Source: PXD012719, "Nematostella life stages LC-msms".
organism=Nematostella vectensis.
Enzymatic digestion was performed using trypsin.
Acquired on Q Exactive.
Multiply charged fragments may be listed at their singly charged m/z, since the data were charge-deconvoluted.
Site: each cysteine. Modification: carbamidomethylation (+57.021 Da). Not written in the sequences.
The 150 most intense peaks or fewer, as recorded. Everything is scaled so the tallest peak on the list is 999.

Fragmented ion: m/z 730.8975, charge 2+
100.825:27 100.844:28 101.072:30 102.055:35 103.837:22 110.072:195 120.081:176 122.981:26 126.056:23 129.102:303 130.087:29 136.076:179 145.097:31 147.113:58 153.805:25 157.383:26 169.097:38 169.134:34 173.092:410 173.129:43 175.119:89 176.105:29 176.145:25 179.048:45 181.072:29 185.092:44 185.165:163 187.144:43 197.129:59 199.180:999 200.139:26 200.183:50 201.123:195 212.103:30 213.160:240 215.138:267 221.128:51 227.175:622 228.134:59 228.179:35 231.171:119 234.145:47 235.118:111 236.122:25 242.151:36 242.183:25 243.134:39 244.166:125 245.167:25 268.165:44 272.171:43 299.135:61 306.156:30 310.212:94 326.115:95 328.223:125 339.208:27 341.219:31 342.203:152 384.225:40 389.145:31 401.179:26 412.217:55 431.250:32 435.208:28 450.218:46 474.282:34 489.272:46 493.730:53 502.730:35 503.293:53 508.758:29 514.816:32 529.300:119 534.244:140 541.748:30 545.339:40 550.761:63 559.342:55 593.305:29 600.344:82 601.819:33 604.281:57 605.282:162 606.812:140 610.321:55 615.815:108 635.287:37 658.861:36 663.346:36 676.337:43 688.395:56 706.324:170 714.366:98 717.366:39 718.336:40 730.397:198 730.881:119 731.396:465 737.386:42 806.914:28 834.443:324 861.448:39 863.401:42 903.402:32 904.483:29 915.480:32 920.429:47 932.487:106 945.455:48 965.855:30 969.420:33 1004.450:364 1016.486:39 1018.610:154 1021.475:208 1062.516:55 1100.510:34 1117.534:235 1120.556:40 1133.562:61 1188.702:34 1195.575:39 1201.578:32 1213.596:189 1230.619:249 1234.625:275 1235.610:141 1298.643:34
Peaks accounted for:
a2 199.180
b2 227.175
y8 834.443
y12 1234.625
b12 1230.619
y2-18 213.160
imm. H 110.072
b12-17 1213.596
b12-18(2+) 606.812
b3 328.223
y5 529.300
y2 231.171
b12(2+) 615.815
b9 932.487
b3-18 310.212
y6 600.344
y11 1133.562
internal PSN 299.135
internal PHAPSN 604.281
b6-17 610.321
y10 1062.516
internal PSNI 412.217
a2 isotope 200.183
y7 737.386
b8 861.448
b13-18(2+) 663.346
b2 isotope 228.179
b9-17 915.480
internal PHA 306.156
internal TANN 401.179
Best hit: ILTANNPHAPSNIV (confidence 99%)
Formula: C64H105N19O20 | Calculated mass: 1459.7783 Da | Precursor error: +1.5 ppm | Backbone bonds with an ion: 8 of 13 | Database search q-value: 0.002 | Protein's organism: Nematostella vectensis | Specificity: one end was not made by the enzyme